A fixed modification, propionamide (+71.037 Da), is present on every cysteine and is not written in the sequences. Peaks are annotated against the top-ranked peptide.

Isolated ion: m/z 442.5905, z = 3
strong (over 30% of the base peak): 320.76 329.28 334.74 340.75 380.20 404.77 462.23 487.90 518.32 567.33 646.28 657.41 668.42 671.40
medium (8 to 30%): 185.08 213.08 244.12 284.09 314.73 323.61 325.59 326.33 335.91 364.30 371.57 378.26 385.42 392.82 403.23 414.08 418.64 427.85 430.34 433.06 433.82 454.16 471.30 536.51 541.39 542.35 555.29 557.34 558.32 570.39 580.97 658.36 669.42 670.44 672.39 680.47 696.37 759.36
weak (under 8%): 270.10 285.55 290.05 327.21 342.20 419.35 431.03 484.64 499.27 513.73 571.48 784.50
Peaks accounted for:
y2 +DR	290.05
y3 +I	403.23
y4 +D	518.32
y5 +Q	646.28
y5 2+	323.61
y6 +L	759.36
y6 2+	380.20
b4	454.16
b5 +I	567.33
b5 2+	284.09
b6 +L	680.47
b6 2+	340.75
b7 2+ +Q	404.77
b8 2+ +D	462.23
Peptide candidates:
* RPSLILQDIDR - 0.99
PTMs: none | Mass error: +2.5 ppm | Bond coverage: 6 of 10 | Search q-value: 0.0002 | Neutral mass: 1324.750 Da | Residues whose order the peaks leave open: R1-L4, D10-R11

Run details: The sample: run type: fraction series; organism: Methanosaeta and Candidatus Velamenicoccus archaeovorus (enrichment culture); material: cells; medium: methanogenic medium with limonene as carbon source; extract: 10 000 S pellet (10kS cells); fraction: gel slice 04. Digestion of the proteins employed trypsin. Mass spectrometer LTQ Orbitrap Velos, fragmentation CID. Expect fragment mass errors of up to 0.5 m/z.